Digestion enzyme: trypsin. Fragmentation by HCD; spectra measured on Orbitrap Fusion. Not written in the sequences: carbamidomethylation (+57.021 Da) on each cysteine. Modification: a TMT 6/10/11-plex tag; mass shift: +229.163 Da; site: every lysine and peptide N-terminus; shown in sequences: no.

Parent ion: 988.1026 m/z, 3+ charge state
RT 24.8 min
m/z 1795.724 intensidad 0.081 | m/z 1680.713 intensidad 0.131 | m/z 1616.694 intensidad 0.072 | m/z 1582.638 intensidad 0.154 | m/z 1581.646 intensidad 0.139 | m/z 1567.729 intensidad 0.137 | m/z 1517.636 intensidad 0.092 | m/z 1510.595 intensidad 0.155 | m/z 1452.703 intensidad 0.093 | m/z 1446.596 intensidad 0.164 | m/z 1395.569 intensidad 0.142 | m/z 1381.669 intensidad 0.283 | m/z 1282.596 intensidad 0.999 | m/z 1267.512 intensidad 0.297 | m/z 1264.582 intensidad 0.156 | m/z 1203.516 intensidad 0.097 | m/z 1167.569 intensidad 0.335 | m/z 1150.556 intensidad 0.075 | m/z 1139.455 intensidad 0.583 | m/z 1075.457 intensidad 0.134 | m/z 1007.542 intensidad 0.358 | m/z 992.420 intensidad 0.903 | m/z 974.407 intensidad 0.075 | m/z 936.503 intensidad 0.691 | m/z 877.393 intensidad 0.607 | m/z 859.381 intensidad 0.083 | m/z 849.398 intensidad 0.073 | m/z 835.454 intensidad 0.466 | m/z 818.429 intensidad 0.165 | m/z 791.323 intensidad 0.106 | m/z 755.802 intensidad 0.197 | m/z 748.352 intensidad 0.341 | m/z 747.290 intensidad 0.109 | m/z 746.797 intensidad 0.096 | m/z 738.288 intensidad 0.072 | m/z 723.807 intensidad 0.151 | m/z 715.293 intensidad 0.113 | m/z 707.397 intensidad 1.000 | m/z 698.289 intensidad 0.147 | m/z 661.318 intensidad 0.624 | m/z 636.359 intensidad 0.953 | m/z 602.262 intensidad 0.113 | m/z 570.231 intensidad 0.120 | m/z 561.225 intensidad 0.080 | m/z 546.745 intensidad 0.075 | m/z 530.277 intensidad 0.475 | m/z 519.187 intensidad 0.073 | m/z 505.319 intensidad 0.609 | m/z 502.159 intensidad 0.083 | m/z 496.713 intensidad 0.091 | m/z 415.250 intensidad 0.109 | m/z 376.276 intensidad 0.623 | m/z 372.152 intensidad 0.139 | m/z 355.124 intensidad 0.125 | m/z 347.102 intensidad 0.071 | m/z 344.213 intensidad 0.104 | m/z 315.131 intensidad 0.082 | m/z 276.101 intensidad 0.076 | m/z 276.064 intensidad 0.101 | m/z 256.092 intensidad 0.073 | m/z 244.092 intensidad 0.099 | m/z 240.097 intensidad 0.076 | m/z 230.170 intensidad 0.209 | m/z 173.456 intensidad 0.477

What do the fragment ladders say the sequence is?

For precursor m/z 988.1026 and charge 3+: neutral mass 2961.286 Da.

y ions read from the C-terminal end; the starting point is water plus a proton (19.018):
y1 376.276: +357.258 = K(+229.16)
y2 505.319: +129.043 = E
y3 636.359: +131.040 = M
y4 707.397: +71.038 = A
y5 835.454: +128.057 = Q
y6 936.503: +101.049 = T
y7 1007.542: +71.039 = A
y8 1167.569: +160.027 = C(+57.02)
y9 1282.596: +115.027 = D
y10 1381.669: +99.073 = V
y11 1452.703: +71.034 = A
y12 1567.729: +115.026 = D
From the final y ion to the full peptide (MH+): 1394.56 = an unassigned stretch

b series, N-terminal end first, starting from the mass of a proton (1.007):
b1 344.213: +343.206 = N with the terminal +229.16
b2 415.250: +71.037 = A
b3 530.277: +115.027 = D
b4 661.318: +131.041 = M
b5 748.352: +87.034 = S
b6 877.393: +129.041 = E
b7 992.420: +115.027 = D
b8 1139.455: +147.035 = M(+15.99)
b9 1267.512: +128.057 = Q
b10 1395.569: +128.057 = Q
b11 1510.595: +115.026 = D
b12 1581.646: +71.051 = A
b13 1680.713: +99.067 = V
b14 1795.724: +115.011 = D

The peptide comes out as NADMSEDM(ox)QQDAVDCATQAMEK, calculated mass 2961.287 Da.

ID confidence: 99%
Interpreted peaks:
230.17  whole tag
244.09  internal QD
276.06  internal DC
276.10  internal M(ox)Q
315.13  internal QDA
344.21  b1
347.10  internal DCA
372.15  internal QQD
376.28  y1
415.25  b2
505.32  y2
519.19  internal DM(ox)QQ
530.28  b3
636.36  y3
661.32  b4
707.40  y4
748.35  b5
818.43  y5-NH3
835.45  y5
849.40  a6
859.38  b6-H2O
877.39  b6
936.50  y6
974.41  b7-H2O
992.42  b7
1007.54  y7
1075.46  b8-CH4SO
1139.46  b8
1167.57  y8
1203.52  b9-CH4SO
1264.58  y9-H2O
1267.51  b9
1282.60  y9
1381.67  y10
1395.57  b10
1446.60  b11-CH4SO
1452.70  y11
1510.60  b11
1517.64  b12-CH4SO
1567.73  y12
1581.65  b12
1582.64  b12 isotope
1680.71  b13
1795.72  b14